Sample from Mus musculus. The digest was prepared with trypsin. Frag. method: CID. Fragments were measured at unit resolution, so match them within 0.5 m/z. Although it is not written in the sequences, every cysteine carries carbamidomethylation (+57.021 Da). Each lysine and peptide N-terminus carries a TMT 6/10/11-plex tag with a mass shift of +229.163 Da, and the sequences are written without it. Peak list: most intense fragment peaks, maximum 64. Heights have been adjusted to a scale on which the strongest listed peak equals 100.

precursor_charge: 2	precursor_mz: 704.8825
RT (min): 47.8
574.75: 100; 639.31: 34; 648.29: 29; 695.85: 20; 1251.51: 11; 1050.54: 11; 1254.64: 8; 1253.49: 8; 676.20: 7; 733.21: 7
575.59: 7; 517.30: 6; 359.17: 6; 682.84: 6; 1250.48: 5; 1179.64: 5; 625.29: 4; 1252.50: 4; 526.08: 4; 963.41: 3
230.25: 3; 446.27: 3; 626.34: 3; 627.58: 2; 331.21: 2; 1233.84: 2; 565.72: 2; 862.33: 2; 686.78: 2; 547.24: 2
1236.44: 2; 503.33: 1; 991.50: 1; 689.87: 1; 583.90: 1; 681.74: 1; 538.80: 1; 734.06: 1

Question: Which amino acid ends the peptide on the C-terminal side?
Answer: Leucine or isoleucine, symbol L/I.

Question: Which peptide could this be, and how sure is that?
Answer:
1. ESTEKDEL, probability 99%

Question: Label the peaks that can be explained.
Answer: {"733.21": "y4", "963.41": "y6", "1050.54": "y7", "359.17": "b1", "446.27": "b2", "547.24": "b3", "676.20": "b4", "574.75": "b6 2+", "639.31": "b7 2+", "331.21": "a1", "648.29": "a4", "695.85": "parent-H2O 2+", "734.06": "y4 isotope"}

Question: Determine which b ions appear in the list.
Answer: b1, b2, b3, b4, b6 and b7.

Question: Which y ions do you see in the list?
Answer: y4, y6 and y7.

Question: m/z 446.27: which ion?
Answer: m/z 446.27, ion b2, the first 2 residues (ES), charge 1+.

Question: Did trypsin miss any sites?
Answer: Count: 1. Location: after K5.